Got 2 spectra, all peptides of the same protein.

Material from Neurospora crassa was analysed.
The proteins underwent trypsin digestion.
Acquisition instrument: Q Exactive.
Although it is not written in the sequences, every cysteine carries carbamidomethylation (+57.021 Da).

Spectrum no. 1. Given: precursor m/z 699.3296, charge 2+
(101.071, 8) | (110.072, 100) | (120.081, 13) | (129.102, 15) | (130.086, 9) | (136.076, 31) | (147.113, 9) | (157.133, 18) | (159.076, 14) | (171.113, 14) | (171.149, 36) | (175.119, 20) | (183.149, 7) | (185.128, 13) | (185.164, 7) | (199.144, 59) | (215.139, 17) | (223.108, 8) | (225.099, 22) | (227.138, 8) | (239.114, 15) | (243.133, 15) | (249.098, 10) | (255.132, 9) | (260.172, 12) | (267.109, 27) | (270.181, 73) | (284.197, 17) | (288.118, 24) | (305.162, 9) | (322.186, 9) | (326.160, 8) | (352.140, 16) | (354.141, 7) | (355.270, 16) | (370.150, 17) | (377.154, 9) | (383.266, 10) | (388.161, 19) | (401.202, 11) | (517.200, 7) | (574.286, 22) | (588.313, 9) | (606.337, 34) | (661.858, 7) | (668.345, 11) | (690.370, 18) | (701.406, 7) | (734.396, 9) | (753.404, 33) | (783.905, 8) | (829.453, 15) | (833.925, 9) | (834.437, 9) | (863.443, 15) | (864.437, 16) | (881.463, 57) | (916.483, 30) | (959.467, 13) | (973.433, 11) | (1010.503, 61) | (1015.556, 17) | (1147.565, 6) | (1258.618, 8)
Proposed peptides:
1. YSHEQFGLNRF, probability 99%
Labelled peaks:
- imm. Q, 101.07
- imm. H, 110.07
- imm. F, 120.08
- imm. Y, 136.08
- a2, 223.11
- y2-NH3, 305.16
- y2, 322.19
- int SHE, 354.14
- b3-H2O, 370.15
- b3, 388.16
- b4, 517.20
- y9^2, 574.29
- y5, 606.34
- y6, 753.40
- y7-NH3, 864.44
- y7, 881.46
- y8, 1010.50
- y9, 1147.57

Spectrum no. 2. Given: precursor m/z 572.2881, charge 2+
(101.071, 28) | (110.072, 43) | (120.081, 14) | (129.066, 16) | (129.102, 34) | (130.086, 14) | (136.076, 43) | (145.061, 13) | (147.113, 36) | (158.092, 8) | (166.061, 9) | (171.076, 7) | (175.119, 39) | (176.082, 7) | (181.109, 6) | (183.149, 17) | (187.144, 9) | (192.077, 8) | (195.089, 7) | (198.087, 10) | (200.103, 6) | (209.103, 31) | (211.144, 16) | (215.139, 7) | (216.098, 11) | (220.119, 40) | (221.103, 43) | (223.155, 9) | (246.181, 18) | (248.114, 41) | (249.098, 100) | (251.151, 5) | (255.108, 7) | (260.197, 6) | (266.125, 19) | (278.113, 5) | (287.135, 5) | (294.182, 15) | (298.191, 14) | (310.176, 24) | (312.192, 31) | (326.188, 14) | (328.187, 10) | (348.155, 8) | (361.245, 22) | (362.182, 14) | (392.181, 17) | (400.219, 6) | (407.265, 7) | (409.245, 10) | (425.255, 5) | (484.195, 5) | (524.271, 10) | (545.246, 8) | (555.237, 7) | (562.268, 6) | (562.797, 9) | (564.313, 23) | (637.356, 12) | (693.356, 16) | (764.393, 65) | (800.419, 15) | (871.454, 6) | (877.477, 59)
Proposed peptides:
1. GASGAYLDVYK, probability 99%
Labelled peaks:
- a2, 101.07
- b2, 129.07
- y1-H2O, 129.10
- y1-NH3, 130.09
- imm. Y, 136.08
- y1, 147.11
- b3-H2O, 198.09
- b3, 216.10
- b4-H2O, 255.11
- int ASGA, 287.14
- y2, 310.18
- int LDV, 328.19
- int YLD, 392.18
- y3, 409.25
- y4, 524.27
- y5, 637.36
- y6, 800.42
- y7, 871.45

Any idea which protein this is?
Transketolase (NCU01328, F5HDV2).

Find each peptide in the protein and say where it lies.
YSHEQFGLNRF (627-637), GASGAYLDVYK (638-648).

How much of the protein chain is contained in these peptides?
22 out of 686 residues (3%).